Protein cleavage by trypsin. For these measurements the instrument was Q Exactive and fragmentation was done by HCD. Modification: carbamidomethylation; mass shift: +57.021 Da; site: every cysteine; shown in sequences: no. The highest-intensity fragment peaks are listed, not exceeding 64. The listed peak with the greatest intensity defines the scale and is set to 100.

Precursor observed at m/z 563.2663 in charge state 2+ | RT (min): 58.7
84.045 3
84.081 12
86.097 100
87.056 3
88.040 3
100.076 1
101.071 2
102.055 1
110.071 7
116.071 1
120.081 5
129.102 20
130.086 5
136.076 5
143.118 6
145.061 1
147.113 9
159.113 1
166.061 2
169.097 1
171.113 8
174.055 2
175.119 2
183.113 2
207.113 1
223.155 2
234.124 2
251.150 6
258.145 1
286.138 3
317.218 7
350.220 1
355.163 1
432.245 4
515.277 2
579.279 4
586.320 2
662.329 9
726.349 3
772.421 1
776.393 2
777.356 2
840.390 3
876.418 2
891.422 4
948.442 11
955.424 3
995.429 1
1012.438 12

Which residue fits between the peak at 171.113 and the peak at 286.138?
The gap comes to 115.025. The residue that fits is aspartate (D), residue mass 115.027.

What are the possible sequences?
1) IGDNFM[Oxidation]DGLK - 0.99

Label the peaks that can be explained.
147.113 y1 +K
317.218 y3 +GL
432.245 y4 +D
579.279 y5 +M[Oxidation]
726.349 y6 +F
840.390 y7 +N
955.424 y8 +D
1012.438 y9 +G
171.113 b2 +IG
286.138 b3 +D
129.102 y1-H2O
130.086 y1-NH3
355.163 y6-NH3²⁺
776.393 y7-CH4SO
891.422 y8-CH4SO
948.442 y9-CH4SO
143.118 a2
258.145 a3
84.081 Imm-K-NH3
86.097 Imm-L/I
87.056 Imm-N
88.040 Imm-D
120.081 Imm-F
Likely interfering peptide: LHVDPENFR/2 at m/z 563.79, with y1 175.119, b2 251.150, b3 350.220, y5 662.329, y6 777.356, y7 876.418